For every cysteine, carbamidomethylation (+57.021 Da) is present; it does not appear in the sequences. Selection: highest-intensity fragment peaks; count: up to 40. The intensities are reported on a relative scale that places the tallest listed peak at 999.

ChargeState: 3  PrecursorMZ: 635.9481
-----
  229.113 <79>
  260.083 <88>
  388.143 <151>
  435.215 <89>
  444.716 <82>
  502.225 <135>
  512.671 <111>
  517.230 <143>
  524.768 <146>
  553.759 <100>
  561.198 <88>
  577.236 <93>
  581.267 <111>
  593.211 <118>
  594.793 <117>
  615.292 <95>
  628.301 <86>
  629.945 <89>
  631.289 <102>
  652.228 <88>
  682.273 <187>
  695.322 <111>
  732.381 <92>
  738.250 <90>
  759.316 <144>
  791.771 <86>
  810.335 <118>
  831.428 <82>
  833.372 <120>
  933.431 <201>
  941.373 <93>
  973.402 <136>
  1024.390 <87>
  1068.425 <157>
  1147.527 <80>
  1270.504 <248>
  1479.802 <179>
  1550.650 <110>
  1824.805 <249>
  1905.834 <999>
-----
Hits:
1. KVEWSSDTVDNEHM[Oxidation]GR	0.90
Modified residues: oxidation on M14 | Bond coverage: 4 of 15 | Source protein: E3 ubiquitin-protein ligase PPP1R11 (Ppp1r11, Q8K1L5) | Residues whose order the peaks leave open: K1-W4, S5-T8, V9-D10, E12-R16
Explained peaks: 759.316 -> y6, 973.402 -> y8, 682.273 -> y12++, 933.431 -> b8, 1147.527 -> b10, 631.289 -> b11++, 695.322 -> y6-CH4SO, 629.945 -> p-H2O+++, 1905.834 -> p

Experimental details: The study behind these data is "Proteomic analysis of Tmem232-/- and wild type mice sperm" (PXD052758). Sample origin: Mus musculus. Sample conditions: material: sperm from caudal epididymis; time: 8 weeks old; multiplexed genotypes: Tmem232 knockout and wild type. Enzyme: trypsin. Data were collected on timsTOF Pro. Fragment m/z values are singly charged equivalents where a charge could be assigned, and as recorded otherwise.